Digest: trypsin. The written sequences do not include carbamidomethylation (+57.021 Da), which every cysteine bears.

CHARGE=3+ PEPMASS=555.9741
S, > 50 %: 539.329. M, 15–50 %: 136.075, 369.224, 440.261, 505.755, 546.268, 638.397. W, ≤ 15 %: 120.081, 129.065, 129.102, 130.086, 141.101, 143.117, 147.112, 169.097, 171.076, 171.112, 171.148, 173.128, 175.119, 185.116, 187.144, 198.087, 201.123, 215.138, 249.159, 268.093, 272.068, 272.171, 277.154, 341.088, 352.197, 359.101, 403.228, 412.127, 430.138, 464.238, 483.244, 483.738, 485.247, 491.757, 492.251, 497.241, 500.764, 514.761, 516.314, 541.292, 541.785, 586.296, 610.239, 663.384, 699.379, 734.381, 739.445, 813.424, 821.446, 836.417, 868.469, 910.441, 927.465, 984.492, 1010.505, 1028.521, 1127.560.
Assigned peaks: {"175.119": "y1", "272.171": "y2", "369.224": "y3", "185.116": "y3 2+", "440.261": "y4", "539.329": "y5", "638.397": "y6", "739.445": "y7", "277.154": "b2", "485.247": "b4", "586.296": "b5", "699.379": "b6", "813.424": "b7", "927.465": "b8", "464.238": "b8 2+", "1028.521": "b9", "514.761": "b9 2+", "352.197": "y3-NH3", "910.441": "b8-NH3", "1010.505": "b9-H2O", "505.755": "b9-H2O 2+", "249.159": "a2", "141.101": "internal-AP-CO", "143.117": "internal-VA-CO", "169.097": "internal-AP", "171.112": "internal-VA", "173.128": "internal-TV-CO", "187.144": "internal-TL-CO", "201.123": "internal-TV", "215.138": "internal-TL", "136.075": "imm(Y)"}
Best candidate: YLAHTLNNTVVAPPR
Confidence: very high, 99%
Could also be: n/a
Modified residues: none
Formula: C75H120N22O21
Precursor error: +0.4 ppm
Matched intensity: 72%
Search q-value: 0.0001
Precursor neutral mass: 1664.900 Da
Order not shown by the fragments: Y1-L2, A3-H4